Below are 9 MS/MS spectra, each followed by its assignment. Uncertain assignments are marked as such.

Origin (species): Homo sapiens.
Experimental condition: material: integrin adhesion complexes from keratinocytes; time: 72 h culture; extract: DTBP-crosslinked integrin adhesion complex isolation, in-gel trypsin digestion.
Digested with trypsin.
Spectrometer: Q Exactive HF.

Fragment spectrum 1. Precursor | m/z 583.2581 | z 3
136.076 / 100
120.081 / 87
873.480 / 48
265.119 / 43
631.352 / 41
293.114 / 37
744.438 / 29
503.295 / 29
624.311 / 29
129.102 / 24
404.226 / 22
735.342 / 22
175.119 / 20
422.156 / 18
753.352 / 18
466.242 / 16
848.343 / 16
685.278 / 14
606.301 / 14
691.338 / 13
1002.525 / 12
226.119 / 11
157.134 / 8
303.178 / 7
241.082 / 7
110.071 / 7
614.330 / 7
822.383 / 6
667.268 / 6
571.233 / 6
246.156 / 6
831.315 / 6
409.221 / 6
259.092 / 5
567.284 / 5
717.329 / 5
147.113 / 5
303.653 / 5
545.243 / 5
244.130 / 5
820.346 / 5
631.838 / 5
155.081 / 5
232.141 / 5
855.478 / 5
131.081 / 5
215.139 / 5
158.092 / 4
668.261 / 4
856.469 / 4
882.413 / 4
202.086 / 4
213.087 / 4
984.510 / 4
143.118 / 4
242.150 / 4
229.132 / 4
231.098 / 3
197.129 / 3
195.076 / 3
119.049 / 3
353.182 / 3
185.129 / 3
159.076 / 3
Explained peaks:
120.08 → imm. F
131.08 → internal GT-CO
136.08 → imm. Y
158.09 → y1-NH3
159.08 → internal GT
175.12 → y1
226.12 → internal D(-18.01)K
229.13 → y2-NH3
231.10 → a2
241.08 → b2-H2O
246.16 → y2
259.09 → b2
303.65 → y6-H2O^2
409.22 → y3
466.24 → y4
567.28 → y5
571.23 → b5
606.30 → y6-H2O
624.31 → y6
667.27 → b6-H2O
685.28 → b6
735.34 → y7-H2O
753.35 → y7
820.35 → a7
831.32 → b7-NH3
848.34 → b7
882.41 → y8-H2O
Peptide call: EESD(-18.01)KNYFEGTGYAR (prob. 0.45); or EES(-18.01)DKNYFEGTGYAR (prob. 0.40)

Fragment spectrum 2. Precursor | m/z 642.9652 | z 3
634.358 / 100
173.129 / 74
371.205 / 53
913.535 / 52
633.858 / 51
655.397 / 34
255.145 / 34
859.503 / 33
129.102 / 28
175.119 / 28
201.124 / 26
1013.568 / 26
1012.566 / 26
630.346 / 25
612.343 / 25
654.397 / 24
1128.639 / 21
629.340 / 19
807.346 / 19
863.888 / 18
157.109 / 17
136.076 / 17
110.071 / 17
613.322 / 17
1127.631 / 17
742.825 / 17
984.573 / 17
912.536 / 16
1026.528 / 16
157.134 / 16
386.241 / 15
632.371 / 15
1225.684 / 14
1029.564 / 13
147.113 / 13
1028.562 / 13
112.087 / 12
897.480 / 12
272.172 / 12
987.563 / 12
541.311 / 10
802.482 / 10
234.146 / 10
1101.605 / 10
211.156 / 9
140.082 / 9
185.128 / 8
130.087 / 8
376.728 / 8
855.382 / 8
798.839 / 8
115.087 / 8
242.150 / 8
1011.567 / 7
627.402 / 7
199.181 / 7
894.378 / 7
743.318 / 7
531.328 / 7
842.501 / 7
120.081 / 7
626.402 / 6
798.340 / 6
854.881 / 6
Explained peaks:
110.07 → imm. H
129.10 → y1-H2O
130.09 → y1-NH3
136.08 → imm. Y
147.11 → y1
173.13 → a2
201.12 → b2
234.15 → y2
742.83 → y13^2
798.34 → y14-H2O^2
798.84 → y14-NH3^2
807.35 → y14^2
854.88 → y15-H2O^2
855.38 → y15-NH3^2
863.89 → y15^2
894.38 → b8
Peptide call: SLLEGQEDHYNNLSASK with a sodium ion in place of a proton (+21.982 Da) (unlocalised) (prob. 0.40)

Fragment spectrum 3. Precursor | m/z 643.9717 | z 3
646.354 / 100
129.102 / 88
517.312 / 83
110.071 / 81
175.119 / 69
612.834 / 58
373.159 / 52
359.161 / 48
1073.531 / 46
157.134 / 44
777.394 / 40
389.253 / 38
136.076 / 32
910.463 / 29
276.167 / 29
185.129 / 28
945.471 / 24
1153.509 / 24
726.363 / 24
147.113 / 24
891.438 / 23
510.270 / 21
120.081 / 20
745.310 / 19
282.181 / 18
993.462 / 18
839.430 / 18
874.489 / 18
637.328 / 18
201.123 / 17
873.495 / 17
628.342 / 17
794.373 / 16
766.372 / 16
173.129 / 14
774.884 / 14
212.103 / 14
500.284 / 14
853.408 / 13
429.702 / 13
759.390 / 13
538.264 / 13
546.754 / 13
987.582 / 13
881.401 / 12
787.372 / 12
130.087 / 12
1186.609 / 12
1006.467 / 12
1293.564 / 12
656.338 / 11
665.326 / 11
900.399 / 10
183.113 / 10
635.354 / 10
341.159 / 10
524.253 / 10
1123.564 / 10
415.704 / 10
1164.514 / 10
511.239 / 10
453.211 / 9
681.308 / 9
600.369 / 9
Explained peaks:
110.07 → imm. H
157.13 → a2
175.12 → y1
185.13 → b2
276.17 → y2
389.25 → y3
453.21 → internal ESHV
500.28 → y4-NH3
510.27 → a5
511.24 → b10-H2O^2
517.31 → y4
538.26 → b5
628.34 → y5-H2O
637.33 → b6
646.35 → y5
759.39 → y6-H2O
766.37 → b7
777.39 → y6
853.41 → b8
891.44 → y7
900.40 → y16-NH3^2
1006.47 → y8
1153.51 → b11
1293.56 → y11
Peptide call: LAESHVESAS(+27.99)NMEQLTR (prob. 0.85); or LAESHVES(+27.99)ASNMEQLTR (prob. 0.05)
Monoisotopic mass: 1928.8898 Da
Error: +1.8 ppm

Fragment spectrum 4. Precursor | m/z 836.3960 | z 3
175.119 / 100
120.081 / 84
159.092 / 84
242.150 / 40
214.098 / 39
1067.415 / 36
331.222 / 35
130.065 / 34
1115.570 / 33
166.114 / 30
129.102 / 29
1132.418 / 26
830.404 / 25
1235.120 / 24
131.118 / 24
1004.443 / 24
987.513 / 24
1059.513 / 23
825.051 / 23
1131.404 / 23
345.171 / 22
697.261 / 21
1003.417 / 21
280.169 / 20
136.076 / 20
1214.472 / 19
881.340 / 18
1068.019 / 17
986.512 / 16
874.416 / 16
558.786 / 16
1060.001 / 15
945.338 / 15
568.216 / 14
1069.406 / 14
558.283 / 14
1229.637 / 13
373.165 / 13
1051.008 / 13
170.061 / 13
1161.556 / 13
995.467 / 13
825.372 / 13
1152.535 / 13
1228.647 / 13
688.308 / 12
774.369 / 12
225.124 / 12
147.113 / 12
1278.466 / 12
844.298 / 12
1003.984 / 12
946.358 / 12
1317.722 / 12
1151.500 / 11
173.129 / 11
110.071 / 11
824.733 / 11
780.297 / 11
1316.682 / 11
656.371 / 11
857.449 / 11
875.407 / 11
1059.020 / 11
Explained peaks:
159.09 → imm. W
166.11 → y2^2
175.12 → y1
280.17 → y4^2
331.22 → y2
345.17 → a2
373.17 → b2
656.37 → y11^2
774.37 → y19^3
830.40 → p-H2O^3
995.47 → y17-NH3^2
1003.98 → y17^2
1059.02 → y18-H2O^2
1059.51 → y18-NH3^2
1068.02 → y18^2
1152.54 → y19-NH3^2
Peptide call: WWQSQNDVNPVSLQLDLDRR with a calcium ion in place of two protons (+37.947 Da) (unlocalised) (prob. 0.40)

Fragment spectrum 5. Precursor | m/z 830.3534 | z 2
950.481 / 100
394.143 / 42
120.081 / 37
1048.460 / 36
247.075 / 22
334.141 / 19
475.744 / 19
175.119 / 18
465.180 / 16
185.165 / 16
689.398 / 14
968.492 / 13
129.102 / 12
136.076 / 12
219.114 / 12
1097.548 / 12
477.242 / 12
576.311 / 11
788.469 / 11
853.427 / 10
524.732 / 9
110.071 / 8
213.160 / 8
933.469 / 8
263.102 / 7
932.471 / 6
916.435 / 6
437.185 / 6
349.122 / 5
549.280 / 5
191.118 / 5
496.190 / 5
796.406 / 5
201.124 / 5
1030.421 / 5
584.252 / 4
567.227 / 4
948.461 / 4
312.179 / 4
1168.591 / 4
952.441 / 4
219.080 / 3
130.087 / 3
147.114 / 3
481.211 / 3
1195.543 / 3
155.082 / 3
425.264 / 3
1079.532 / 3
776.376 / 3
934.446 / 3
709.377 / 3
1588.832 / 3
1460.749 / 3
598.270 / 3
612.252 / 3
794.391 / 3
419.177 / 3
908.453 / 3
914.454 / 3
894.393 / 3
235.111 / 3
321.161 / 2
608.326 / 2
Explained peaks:
110.07 → imm. H
120.08 → imm. F
155.08 → internal PG
175.12 → y1
191.12 → internal FA-CO
219.08 → a2
219.11 → internal FA
235.11 → internal DF-CO
247.08 → b2
263.10 → internal DF
312.18 → y2
334.14 → internal DFA
394.14 → b3
425.26 → y3
437.19 → a4
465.18 → b4
475.74 → y9-H3PO4^2
481.21 → internal DFAF
524.73 → y9^2
549.28 → y10-H3PO4^2
584.25 → a5
598.27 → y10^2
608.33 → y5-H3PO4
612.25 → b5
709.38 → y6-H3PO4
796.41 → y7-H3PO4
853.43 → y8-H3PO4
894.39 → y7
950.48 → y9-H3PO4
1048.46 → y9
1097.55 → y10-H3PO4
1168.59 → y11-H3PO4
1195.54 → y10
Peptide call: MDFAFPGSTNS(+79.97)LHR (prob. 0.85); or MDFAFPGST(+79.97)NSLHR (prob. 0.05)
Monoisotopic mass: 1658.6912 Da
Error: +0.6 ppm

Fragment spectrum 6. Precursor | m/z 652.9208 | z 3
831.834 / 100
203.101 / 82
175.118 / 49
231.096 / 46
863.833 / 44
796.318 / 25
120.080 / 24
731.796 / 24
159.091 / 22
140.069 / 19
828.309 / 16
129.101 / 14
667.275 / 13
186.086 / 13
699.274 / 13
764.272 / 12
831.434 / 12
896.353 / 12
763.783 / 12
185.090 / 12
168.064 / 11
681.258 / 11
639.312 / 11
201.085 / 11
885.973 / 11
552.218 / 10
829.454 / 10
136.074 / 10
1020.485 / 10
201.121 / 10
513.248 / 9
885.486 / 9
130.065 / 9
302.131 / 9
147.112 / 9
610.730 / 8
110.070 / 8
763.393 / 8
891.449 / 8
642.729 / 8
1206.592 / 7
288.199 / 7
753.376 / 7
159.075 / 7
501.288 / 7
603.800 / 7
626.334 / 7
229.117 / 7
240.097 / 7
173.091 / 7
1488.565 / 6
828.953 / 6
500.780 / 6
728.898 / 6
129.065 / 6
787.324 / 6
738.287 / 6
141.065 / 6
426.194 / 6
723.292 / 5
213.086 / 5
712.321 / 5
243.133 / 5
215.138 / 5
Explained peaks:
120.08 → imm. F
175.12 → y1
203.10 → a2
213.09 → b2-H2O
231.10 → b2
302.13 → b3
552.22 → y4
642.73 → y10^2
681.26 → y5
699.27 → y11^2
763.78 → y12^2
828.31 → y13^2
863.83 → y14^2
Peptide call: TEAEELFGETMEMMDR + a potassium ion in place of a proton (+37.956 Da) (site open) (prob. 0.90)

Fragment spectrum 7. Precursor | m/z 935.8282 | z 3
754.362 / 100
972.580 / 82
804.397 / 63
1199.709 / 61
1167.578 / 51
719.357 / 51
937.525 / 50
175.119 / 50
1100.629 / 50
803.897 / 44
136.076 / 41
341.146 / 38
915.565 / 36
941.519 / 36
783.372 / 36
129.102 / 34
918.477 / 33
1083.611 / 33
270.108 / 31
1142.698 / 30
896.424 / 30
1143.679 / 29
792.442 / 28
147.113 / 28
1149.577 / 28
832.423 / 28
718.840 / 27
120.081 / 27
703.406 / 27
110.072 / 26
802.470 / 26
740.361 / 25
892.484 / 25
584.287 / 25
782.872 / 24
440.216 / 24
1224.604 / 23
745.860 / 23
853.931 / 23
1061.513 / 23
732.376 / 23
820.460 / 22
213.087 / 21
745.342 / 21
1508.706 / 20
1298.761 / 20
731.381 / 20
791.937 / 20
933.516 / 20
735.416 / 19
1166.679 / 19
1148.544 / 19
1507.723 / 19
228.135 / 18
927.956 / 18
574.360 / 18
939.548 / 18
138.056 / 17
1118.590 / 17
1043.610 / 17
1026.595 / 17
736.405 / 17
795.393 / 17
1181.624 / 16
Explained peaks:
110.07 → imm. H
129.10 → y1-H2O
147.11 → y1
213.09 → internal PD
228.14 → internal VQ
270.11 → internal PDG
341.15 → internal PDGA
440.22 → internal PDGAV
574.36 → y4
584.29 → b13^2
703.41 → y5
718.84 → b16^2
735.42 → b7
745.34 → b17-H2O^2
745.86 → b17-NH3^2
754.36 → b17^2
792.44 → b8
795.39 → b18-NH3^2
802.47 → y6
803.90 → b18^2
804.40 → b18^2 13C
915.57 → y7
918.48 → b10-H2O
972.58 → y8
1083.61 → y9-NH3
1100.63 → y9
1149.58 → b13-H2O
1167.58 → b13
1199.71 → y10
1298.76 → y11
1507.72 → b17
Peptide call: KALHEGVGSGSGSPDGAVVQGLVEK(+57.02)LEK (prob. 0.35)

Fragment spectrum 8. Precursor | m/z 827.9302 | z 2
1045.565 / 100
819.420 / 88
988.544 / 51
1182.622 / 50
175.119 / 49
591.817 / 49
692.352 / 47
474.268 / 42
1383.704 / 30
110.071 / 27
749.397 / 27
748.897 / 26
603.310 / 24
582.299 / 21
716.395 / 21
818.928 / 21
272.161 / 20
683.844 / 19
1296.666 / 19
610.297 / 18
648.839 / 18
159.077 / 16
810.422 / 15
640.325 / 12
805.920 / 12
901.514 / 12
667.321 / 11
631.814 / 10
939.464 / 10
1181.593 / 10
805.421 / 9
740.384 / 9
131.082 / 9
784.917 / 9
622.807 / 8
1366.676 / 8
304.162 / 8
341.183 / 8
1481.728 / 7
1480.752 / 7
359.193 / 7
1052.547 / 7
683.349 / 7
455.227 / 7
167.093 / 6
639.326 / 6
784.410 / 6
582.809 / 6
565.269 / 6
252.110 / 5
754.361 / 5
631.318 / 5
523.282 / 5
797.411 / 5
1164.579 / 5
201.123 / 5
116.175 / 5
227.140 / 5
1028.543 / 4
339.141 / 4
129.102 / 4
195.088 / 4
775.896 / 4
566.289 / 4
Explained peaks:
110.07 → imm. H
131.08 → a2
159.08 → b2
167.09 → internal HG-CO
175.12 → y1
195.09 → internal HG
201.12 → internal IS
252.11 → internal NH
272.16 → b3
304.16 → y2
339.14 → internal SNH
341.18 → b4-H2O
359.19 → b4
455.23 → b5-H2O
474.27 → y4
523.28 → y9^2
582.30 → b11-H2O^2
582.81 → y10-H2O^2
591.82 → y10^2
603.31 → y5
610.30 → b6
639.33 → a7
640.33 → y11-NH3^2
648.84 → y11^2
667.32 → b7
683.35 → y12-H2O^2
683.84 → y12-NH3^2
692.35 → y12^2
716.40 → y6
740.38 → y13-NH3^2
748.90 → y13^2
749.40 → y13^2 13C
775.90 → y14-NH3^2
784.41 → y14^2
784.92 → y14^2 13C
818.93 → p-H2O^2
819.42 → p-NH3^2
901.51 → y7
939.46 → b9
988.54 → y8
1028.54 → y9-NH3
1045.57 → y9
1052.55 → b10
1181.59 → b11
1182.62 → y10
1296.67 → y11
1366.68 → y12-NH3
1383.70 → y12
1480.75 → b14
Peptide call: SAISNHGSK(+57.02)IEGLER (prob. 0.90)
Monoisotopic mass: 1653.8434 Da
Error: +1.4 ppm

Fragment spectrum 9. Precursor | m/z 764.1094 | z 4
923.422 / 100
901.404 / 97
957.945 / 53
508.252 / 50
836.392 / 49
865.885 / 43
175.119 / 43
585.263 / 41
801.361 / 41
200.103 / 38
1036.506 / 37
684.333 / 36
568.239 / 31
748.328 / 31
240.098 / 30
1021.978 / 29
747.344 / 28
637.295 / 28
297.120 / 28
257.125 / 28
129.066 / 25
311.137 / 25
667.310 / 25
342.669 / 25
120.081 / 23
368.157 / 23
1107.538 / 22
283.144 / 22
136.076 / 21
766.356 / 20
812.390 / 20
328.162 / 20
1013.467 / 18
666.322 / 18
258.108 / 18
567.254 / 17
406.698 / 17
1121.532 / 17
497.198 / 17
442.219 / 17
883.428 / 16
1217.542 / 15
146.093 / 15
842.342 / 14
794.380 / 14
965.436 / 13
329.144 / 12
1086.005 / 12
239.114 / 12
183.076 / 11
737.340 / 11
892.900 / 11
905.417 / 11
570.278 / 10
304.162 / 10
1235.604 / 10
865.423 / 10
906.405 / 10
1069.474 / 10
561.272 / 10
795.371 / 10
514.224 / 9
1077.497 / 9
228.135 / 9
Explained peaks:
120.08 → imm. F
129.07 → internal GA
175.12 → y1
200.10 → internal QA
228.14 → internal VQ
239.11 → b2-H2O
240.10 → b2-NH3
257.13 → b2
258.11 → internal QE
297.12 → b3-NH3
304.16 → y2
311.14 → internal AQE-H2O
328.16 → internal QAQ
329.14 → internal AQE
368.16 → b4-NH3
497.20 → b5-NH3
508.25 → y4
514.22 → b5
567.25 → b6-H2O
568.24 → b6-NH3
585.26 → b6
637.30 → y5
666.32 → b7-H2O
667.31 → b7-NH3
684.33 → b7
737.34 → y13^2
747.34 → y6-H2O
748.33 → y6-NH3
794.38 → b8-H2O
795.37 → b8-NH3
801.36 → y15^2
812.39 → b8
836.39 → y7
865.42 → b9-H2O
865.89 → y16^2
883.43 → b9
901.40 → y17^2
905.42 → y8-H2O
906.41 → y8-NH3
923.42 → y8
957.95 → y18^2
1013.47 → y19-NH3^2
1021.98 → y19^2
1036.51 → y9
1077.50 → y20-NH3^2
1086.01 → y20^2
1107.54 → y10
1121.53 → y21^2
1235.60 → y11
Peptide call: QQGAEAVQAQQLAEGASEQALSAQEGFER with a sodium ion in place of a proton (+21.982 Da); the site is not settled (prob. 0.90)